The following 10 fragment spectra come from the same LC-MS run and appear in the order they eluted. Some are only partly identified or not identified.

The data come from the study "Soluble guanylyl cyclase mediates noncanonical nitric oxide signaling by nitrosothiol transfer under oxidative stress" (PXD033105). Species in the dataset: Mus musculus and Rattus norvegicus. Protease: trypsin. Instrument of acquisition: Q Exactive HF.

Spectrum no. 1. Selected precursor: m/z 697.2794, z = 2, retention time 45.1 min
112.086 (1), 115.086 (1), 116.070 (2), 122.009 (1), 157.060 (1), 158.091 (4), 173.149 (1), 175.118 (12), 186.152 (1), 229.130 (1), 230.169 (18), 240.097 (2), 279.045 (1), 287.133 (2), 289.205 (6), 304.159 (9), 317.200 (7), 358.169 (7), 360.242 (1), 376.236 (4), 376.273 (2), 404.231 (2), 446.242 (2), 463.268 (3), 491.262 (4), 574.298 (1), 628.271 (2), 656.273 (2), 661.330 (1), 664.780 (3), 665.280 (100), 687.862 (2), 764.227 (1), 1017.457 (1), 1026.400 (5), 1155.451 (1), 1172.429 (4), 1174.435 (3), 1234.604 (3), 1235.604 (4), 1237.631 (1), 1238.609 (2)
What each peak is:
y1: 175.118
y2: 304.159
b1: 317.200
b2: 404.231
b3: 491.262
y1-NH3: 158.091
y2-NH3: 287.133
b4-CH4SO: 574.298
b5-CH4SO: 661.330
b8-CH4SO: 1026.400
a1: 289.205
a2: 376.236
a3: 463.268
precursor-CH4SO++: 665.280
imm R-NH3: 112.086
intact tag: 230.169
Sequence: [TMT6plex]-SSSM[Oxidation]SSC[Methylthio]EER (confident)
PTMs: a TMT 6/10/11-plex tag on the N-terminus, oxidation on M4 and methylthio (MMTS) blocking on C7 | Cleavages seen: 5 of 9 | Taxon: Rattus norvegicus

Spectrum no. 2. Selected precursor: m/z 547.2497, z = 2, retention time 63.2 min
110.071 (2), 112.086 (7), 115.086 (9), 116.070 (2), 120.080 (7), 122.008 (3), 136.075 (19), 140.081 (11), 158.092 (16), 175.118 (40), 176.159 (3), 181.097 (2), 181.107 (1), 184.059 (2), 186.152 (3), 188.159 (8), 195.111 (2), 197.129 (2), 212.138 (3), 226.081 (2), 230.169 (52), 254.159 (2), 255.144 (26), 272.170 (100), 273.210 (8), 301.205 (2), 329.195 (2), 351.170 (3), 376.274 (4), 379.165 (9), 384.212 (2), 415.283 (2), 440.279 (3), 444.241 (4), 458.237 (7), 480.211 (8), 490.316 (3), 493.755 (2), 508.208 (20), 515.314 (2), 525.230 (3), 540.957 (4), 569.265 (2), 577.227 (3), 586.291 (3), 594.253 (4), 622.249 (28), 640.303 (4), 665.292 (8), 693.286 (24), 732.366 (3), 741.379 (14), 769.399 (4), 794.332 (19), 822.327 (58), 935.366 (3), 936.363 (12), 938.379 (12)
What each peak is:
y1: 175.118
y2: 272.170
y5: 586.291
b1: 379.165
b2: 508.208
b3: 622.249
b4: 693.286
b5: 822.327
y1-NH3: 158.092
y2-H2O: 254.159
y2-NH3: 255.144
y5-NH3: 569.265
a1: 351.170
a2: 480.211
a3: 594.253
a4: 665.292
a5: 794.332
imm R-NH3: 112.086
intact tag: 230.169
Sequence: [TMT6plex]-C[Methylthio]ENAEPR (confident)
PTMs: a TMT 6/10/11-plex tag on the N-terminus and methylthio (MMTS) blocking on C1 | Cleavages seen: 6 of 6

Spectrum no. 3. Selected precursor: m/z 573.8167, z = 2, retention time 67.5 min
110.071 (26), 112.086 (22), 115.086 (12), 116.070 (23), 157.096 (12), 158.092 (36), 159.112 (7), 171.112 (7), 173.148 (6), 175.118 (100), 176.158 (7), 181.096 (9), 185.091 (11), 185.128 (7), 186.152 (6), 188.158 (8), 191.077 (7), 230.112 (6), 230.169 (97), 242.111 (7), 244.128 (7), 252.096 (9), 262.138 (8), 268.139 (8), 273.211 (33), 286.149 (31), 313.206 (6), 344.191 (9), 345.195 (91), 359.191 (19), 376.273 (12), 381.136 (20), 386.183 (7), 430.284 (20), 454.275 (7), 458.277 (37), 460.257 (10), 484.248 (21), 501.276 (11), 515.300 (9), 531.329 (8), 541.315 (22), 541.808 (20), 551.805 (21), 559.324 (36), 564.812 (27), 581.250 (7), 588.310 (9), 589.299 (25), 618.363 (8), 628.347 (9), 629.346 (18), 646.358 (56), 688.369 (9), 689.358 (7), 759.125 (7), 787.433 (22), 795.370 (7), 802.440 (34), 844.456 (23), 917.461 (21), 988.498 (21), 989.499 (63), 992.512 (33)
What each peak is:
y1: 175.118
y4: 501.276
y5: 588.310
y6: 689.358
y7: 802.440
b1: 345.195
b2: 458.277
b3: 559.324
b4: 646.358
b6: 844.456
y1-NH3: 158.092
y2-NH3: 286.149
y4-NH3: 484.248
b3-H2O: 541.315
b4-H2O: 628.347
a2: 430.284
a3: 531.329
a4: 618.363
precursor-H2O++: 564.812
int. SP-CO: 157.096
int. SP: 185.091
int. TQ: 230.112
imm R-NH3: 112.086
intact tag: 230.169
Sequence: [TMT6plex]-DLTSPTQR (confident)
PTMs: a TMT 6/10/11-plex tag on the N-terminus | Cleavages seen: 6 of 7

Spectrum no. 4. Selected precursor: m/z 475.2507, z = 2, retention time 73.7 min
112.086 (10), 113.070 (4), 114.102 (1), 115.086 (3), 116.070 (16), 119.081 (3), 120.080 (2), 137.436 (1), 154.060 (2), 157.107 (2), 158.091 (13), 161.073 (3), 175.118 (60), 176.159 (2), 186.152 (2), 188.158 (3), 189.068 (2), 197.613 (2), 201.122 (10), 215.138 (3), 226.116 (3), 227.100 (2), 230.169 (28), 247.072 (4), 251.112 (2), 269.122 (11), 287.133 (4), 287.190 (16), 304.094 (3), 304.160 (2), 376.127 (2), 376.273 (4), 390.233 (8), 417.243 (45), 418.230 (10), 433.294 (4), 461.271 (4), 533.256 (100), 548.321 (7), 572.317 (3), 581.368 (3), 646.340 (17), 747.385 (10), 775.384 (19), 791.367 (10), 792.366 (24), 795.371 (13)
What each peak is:
y1: 175.118
y2: 304.160
y3: 417.243
b4: 533.256
b5: 646.340
b6: 775.384
y1-H2O: 157.107
y1-NH3: 158.091
y2-NH3: 287.133
a1: 116.070
a6: 747.385
imm R-NH3: 112.086
imm F: 120.080
Sequence: [Acetyl]-TEFILER (doubtful)

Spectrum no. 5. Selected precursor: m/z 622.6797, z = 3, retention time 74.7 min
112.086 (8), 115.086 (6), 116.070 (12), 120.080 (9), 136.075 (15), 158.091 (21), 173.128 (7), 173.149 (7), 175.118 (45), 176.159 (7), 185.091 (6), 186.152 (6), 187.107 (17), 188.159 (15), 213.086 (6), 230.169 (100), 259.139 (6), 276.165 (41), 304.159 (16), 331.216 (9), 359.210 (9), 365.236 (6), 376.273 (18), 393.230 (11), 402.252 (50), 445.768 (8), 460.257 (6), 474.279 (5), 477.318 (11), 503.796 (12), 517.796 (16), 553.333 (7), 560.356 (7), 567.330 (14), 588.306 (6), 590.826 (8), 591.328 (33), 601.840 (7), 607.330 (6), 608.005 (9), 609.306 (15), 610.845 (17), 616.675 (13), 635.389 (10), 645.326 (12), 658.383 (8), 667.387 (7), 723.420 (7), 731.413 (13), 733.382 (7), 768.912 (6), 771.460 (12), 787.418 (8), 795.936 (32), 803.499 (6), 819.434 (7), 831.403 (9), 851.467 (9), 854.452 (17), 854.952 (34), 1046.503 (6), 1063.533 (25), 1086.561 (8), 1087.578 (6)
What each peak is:
y1: 175.118
y2: 276.165
y6: 733.382
y10: 1063.533
b1: 331.216
b3: 803.499
b3++: 402.252
b4++: 445.768
b5++: 474.279
b6++: 517.796
b7++: 567.330
b8++: 610.845
b9++: 667.387
b10++: 731.413
b11++: 795.936
y1-NH3: 158.091
y2-NH3: 259.139
y10-NH3: 1046.503
b8-H2O++: 601.840
b9-H2O++: 658.383
b11-NH3++: 787.418
precursor-H2O+++: 616.675
int. SV: 187.107
imm R-NH3: 112.086
intact tag: 230.169
Sequence: [TMT6plex]-TK[TMT6plex]DSGSVSLQETR (confident)
PTMs: a TMT 6/10/11-plex tag on the N-terminus and a TMT 6/10/11-plex tag on K2 | Cleavages seen: 11 of 12 | Taxon: Rattus norvegicus

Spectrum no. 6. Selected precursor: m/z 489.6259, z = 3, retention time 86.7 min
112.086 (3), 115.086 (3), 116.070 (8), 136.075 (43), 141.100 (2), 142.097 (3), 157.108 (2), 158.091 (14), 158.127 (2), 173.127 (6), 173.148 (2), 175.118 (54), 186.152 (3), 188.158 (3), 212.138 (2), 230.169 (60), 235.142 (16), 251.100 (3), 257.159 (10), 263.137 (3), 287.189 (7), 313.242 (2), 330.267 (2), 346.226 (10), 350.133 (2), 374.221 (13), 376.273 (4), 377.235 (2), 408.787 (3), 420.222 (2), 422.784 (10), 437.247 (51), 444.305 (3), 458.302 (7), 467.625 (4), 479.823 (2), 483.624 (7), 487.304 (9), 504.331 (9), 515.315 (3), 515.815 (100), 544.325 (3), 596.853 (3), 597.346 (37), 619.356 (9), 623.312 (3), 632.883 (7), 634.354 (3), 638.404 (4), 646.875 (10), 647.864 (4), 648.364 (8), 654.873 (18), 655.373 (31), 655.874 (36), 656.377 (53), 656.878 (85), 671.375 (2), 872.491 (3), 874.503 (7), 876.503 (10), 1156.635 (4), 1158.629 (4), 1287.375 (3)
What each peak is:
y1: 175.118
y3: 437.247
y5: 623.312
b1: 287.189
b2: 374.221
b3: 487.304
b4++: 422.784
b5++: 458.302
b6++: 515.815
b7++: 597.346
b8++: 646.875
y1-H2O: 157.108
y1-NH3: 158.091
y2-NH3: 257.159
y3-NH3: 420.222
a2: 346.226
precursor-H2O+++: 483.624
int. YV-CO: 235.142
int. YV: 263.137
int. ADY: 350.133
int. K[TMT6plex]AD: 544.325
imm R-NH3: 112.086
imm Y: 136.075
intact tag: 230.169
Sequence: [TMT6plex]-GSLK[TMT6plex]ADYVR (confident)
PTMs: a TMT 6/10/11-plex tag on the N-terminus and a TMT 6/10/11-plex tag on K4 | Cleavages seen: 8 of 8

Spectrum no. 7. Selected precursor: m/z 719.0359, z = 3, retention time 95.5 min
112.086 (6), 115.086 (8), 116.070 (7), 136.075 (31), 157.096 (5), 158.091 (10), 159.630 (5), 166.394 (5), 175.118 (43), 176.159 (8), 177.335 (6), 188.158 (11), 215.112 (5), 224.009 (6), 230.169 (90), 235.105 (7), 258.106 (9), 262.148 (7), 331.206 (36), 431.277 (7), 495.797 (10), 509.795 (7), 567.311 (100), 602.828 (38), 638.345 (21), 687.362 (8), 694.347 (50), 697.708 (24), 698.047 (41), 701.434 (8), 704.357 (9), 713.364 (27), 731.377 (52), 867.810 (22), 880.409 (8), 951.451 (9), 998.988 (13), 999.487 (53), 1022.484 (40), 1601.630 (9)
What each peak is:
y1: 175.118
y3: 331.206
y6: 694.347
y8: 880.409
y9: 951.451
y10: 1022.484
b5++: 509.795
b6++: 567.311
b7++: 602.828
b8++: 638.345
b10++: 731.377
y1-NH3: 158.091
precursor-NH3+++: 713.364
int. GV: 157.096
int. YA: 235.105
int. DAA: 258.106
imm R-NH3: 112.086
imm Y: 136.075
intact tag: 230.169
Sequence: [TMT6plex]-NK[TMT6plex]TSEDAAADYAEGVR (fairly confident)
PTMs: a TMT 6/10/11-plex tag on the N-terminus and a TMT 6/10/11-plex tag on K2 | Cleavages seen: 7 of 15

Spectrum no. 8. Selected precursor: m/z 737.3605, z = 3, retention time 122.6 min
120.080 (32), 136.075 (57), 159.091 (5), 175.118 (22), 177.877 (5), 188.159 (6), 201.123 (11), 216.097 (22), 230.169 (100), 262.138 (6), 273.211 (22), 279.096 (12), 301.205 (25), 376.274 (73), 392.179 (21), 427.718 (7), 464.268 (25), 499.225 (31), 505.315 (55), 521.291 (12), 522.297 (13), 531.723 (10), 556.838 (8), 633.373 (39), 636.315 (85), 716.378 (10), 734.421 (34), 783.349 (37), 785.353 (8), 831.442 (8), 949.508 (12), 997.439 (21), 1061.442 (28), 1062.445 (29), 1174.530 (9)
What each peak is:
y1: 376.274
y2: 505.315
y3: 633.373
y4: 734.421
y6: 949.508
b1: 301.205
b2: 464.268
b3: 521.291
b4: 636.315
b5: 783.349
b7: 1061.442
b8: 1174.530
y5-NH3: 831.442
b7-CH4SO: 997.439
a1: 273.211
int. LS: 201.123
int. TN: 216.097
int. YD: 279.096
int. YDL: 392.179
imm Y: 136.075
intact tag: 230.169
b7 isotope: 1062.445
Sequence: [TMT6plex]-AYGDM[Oxidation]YDLSTNTQEK[TMT6plex] (confident)
PTMs: a TMT 6/10/11-plex tag on the N-terminus, oxidation on M5 and a TMT 6/10/11-plex tag on K15 | Cleavages seen: 12 of 14

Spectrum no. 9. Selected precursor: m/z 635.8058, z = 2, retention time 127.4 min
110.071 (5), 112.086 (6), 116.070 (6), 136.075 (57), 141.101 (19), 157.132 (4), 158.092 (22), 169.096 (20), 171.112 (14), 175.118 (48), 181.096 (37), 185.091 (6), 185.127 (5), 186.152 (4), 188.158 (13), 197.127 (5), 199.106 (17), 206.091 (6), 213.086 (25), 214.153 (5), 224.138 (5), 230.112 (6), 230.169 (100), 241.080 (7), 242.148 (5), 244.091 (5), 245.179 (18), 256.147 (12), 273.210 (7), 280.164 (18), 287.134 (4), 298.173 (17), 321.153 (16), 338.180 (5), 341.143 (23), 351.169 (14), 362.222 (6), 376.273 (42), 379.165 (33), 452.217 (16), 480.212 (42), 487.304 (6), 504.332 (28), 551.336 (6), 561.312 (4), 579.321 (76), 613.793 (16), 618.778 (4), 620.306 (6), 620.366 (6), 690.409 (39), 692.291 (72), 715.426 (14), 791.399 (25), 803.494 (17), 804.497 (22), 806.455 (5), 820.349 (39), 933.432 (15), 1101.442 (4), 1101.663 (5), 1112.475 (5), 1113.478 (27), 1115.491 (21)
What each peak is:
y1: 175.118
y2: 338.180
y4: 579.321
y6: 791.399
b1: 379.165
b2: 480.212
b4: 692.291
b5: 820.349
b6: 933.432
y1-NH3: 158.092
y2-NH3: 321.153
y4-H2O: 561.312
a1: 351.169
a2: 452.217
int. TP-CO: 171.112
int. TP-H2O: 181.096
int. PD-CO: 185.091
int. TP: 199.106
int. PD: 213.086
int. QL-CO: 214.153
int. QL: 242.148
int. DQ: 244.091
int. PDQ: 341.143
imm R-NH3: 112.086
imm Y: 136.075
intact tag: 230.169
Sequence: [TMT6plex]-C[Methylthio]TPDQLYR (confident)
PTMs: a TMT 6/10/11-plex tag on the N-terminus and methylthio (MMTS) blocking on C1 | Cleavages seen: 6 of 7

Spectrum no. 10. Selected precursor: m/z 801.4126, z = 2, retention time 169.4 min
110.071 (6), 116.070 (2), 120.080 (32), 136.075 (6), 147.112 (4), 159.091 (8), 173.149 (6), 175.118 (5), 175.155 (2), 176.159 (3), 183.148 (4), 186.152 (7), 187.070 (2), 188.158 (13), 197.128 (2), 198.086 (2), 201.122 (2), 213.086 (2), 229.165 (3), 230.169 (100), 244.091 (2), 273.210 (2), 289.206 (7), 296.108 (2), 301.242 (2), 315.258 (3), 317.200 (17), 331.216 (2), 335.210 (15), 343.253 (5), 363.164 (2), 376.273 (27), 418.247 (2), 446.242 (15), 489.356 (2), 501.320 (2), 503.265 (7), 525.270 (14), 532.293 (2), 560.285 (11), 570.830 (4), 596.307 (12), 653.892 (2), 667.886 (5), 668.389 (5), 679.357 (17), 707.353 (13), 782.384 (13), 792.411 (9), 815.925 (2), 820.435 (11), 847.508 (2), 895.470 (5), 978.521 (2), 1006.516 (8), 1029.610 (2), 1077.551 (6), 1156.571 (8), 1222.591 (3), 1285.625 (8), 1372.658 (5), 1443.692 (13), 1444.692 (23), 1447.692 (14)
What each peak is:
y1: 376.273
y2: 525.270
y3: 596.307
y4: 782.384
y5: 895.470
y8: 1156.571
y9: 1285.625
b1: 317.200
b2: 446.242
b3: 503.265
b4: 560.285
b5: 707.353
b6: 820.435
b7: 1006.516
b8: 1077.551
a1: 289.206
a2: 418.247
a4: 532.293
a5: 679.357
a7: 978.521
precursor-H2O++: 792.411
int. EG: 187.070
int. EGG: 244.091
imm F: 120.080
imm W: 159.091
intact tag: 230.169
Sequence: [TMT6plex]-SEGGFIWAC[Methylthio]K[TMT6plex] (confident)
PTMs: a TMT 6/10/11-plex tag on the N-terminus, methylthio (MMTS) blocking on C9 and a TMT 6/10/11-plex tag on K10 | Cleavages seen: 9 of 9